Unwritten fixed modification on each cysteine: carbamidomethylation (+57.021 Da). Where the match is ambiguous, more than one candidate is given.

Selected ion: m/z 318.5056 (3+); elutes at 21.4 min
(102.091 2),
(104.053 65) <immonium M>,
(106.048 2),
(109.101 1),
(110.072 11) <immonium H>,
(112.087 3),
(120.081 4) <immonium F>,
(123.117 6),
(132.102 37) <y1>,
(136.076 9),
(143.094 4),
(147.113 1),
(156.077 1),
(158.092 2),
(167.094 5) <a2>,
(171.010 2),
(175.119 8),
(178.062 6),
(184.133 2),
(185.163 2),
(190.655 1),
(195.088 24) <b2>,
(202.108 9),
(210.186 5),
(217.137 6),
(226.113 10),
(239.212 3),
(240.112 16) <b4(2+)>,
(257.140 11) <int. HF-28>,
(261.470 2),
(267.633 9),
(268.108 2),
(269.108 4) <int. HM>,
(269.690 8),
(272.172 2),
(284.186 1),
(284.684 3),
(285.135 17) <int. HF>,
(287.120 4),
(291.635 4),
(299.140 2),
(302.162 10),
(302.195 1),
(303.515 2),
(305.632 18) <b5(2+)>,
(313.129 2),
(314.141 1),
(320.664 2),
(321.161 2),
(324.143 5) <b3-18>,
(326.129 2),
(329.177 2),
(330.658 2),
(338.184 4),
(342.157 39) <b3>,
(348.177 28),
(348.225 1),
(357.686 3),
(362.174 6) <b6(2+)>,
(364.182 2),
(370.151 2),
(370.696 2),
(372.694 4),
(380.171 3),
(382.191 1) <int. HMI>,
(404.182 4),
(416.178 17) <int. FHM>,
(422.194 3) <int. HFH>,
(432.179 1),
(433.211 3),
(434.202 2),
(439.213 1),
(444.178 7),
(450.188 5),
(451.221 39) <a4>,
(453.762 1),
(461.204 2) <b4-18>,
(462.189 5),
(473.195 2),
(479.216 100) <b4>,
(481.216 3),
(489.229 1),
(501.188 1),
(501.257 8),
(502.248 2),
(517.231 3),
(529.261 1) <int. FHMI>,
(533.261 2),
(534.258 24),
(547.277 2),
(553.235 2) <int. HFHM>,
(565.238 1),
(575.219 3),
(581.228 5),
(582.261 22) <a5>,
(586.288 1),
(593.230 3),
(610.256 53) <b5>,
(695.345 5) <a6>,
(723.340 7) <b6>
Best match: GHFHMIVI - confident, 98%
Elemental formula: C45H68N12O9S
Theoretical neutral mass: 952.4953 Da
Share of listed intensity explained: 64%
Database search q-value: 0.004
Organism: Homo sapiens
Observed mass: 952.495 Da
Peptide ends: one end was not made by the enzyme
Stretches of unproven order: G1-H2

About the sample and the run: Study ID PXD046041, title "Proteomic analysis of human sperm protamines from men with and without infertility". The sample analysed here came from Homo sapiens. Hypotonic sperm lysis, reduction/alkylation, HCl acid extraction and TCA precipitation of protamines; SDS-PAGE protamine 1/2 bands digested with trypsin, chymotrypsin or elastase; nanoLC C18 30 min gradient, Orbitrap Fusion Lumos data-dependent MS/MS. Experimental condition: material: sperm; extract: acid-extracted protamines, gel bands of protamine 1 and 2. Digestion protease: trypsin. Spectra from Orbitrap Fusion Lumos.